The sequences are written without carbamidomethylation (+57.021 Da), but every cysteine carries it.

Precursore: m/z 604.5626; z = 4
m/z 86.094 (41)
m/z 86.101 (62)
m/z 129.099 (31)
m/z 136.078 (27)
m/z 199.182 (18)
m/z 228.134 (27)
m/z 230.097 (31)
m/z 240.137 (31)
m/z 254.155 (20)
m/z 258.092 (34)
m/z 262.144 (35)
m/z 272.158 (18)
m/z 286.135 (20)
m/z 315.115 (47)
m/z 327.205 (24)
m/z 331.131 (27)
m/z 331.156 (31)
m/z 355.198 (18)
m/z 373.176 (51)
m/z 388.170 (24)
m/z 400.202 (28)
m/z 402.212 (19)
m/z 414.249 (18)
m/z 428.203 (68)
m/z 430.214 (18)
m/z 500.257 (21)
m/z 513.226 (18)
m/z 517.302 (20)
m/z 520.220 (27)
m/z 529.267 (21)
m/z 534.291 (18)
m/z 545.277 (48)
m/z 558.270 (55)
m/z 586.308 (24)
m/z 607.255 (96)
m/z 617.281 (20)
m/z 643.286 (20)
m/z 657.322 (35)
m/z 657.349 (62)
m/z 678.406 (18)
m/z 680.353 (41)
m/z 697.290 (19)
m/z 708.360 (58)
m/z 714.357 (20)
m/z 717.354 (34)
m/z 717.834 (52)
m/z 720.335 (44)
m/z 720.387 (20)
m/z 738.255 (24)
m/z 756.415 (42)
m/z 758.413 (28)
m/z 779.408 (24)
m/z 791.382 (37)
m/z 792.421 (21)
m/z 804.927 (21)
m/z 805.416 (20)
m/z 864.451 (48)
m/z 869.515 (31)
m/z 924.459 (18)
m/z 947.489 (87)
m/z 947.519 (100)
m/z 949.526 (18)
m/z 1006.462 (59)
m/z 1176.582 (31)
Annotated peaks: y2+ +DK 262.144, y4+ +EE 520.220, y5+ +S 607.255, y6+ +L 720.335, y7+ +A 791.382, y9+ +TN 1006.462, y11+ +GI 1176.582, b4+ 430.214, b5+ +Q 558.270, b6+ +V 657.349, b7+ +V 756.415, y3-H2O+ 373.176, internal PCG 315.115, internal VQV 327.205, internal CVQ 388.170, internal PCGITN 643.286, Imm-L/I 86.094
Sequences that fit:
#1 VACVQVVIIPCGITNALSEEDK	99%
Elemental formula: C103H175N27O35S2 | Share of listed intensity explained: 33% | Bond coverage: 11 of 21 | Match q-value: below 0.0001 | Species: Homo sapiens | Observed mass: 2414.221 Da | Residues whose order the peaks leave open: V1-V4, I8-C11, G12-I13, T14-N15, D21-K22

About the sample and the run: Sample: Homo sapiens. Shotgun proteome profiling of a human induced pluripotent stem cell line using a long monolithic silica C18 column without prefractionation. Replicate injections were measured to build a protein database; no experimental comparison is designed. Conditions of this sample: material: induced pluripotent stem cells; strain: 32R1-P32. The sample was digested using trypsin. Instrument used: TripleTOF 5600.